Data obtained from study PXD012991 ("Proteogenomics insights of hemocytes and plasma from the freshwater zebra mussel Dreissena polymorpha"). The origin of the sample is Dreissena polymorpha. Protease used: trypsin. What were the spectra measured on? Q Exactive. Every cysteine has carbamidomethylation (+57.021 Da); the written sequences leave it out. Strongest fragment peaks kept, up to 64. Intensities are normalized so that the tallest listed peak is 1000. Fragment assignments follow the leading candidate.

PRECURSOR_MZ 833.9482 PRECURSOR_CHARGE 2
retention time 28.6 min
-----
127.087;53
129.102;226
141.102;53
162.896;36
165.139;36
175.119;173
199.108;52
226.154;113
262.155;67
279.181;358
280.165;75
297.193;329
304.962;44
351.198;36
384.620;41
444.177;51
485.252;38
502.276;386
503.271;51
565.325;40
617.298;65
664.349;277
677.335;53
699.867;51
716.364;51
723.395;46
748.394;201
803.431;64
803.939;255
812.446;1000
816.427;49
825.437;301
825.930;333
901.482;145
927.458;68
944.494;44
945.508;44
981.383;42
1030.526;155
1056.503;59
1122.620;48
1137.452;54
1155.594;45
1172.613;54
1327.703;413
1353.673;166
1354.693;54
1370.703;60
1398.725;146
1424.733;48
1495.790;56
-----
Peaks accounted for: none
Proposed peptide: unassigned
Observed mass: 1665.882 Da